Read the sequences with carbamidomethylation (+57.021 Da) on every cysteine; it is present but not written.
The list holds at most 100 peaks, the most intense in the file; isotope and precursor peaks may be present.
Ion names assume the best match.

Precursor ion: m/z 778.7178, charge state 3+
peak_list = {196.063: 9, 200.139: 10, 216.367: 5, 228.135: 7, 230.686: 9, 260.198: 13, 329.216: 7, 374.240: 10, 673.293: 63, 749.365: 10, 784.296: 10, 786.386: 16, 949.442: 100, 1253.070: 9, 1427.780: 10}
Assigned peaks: b8 949.44; b6 673.29; y2 260.20; y3 374.24; int(IN-CO) 200.14; int(IN) 228.14
Proposed peptides:
1. TREGNDLYHEM[Oxidation]IESGVINLK	fairly confident
Molecular formula: C99H160N28O35S | Calculated mass: 2333.1322 Da | Share of listed intensity explained: 70% | Species: Mus musculus | Measured neutral mass: 2333.132 Da | Order not fixed by the main ion series: T1-D6, L7-Y8, H9-I17, L19-K20

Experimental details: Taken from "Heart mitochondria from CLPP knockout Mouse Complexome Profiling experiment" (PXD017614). Organism of origin: Mus musculus. Sample details: material: heart mitochondria; extract: digitonin, BN-PAGE gel slices. The peptides come from proteins digested with trypsin. The instrument was Q Exactive. Note that fragments of known charge are reported as if singly charged.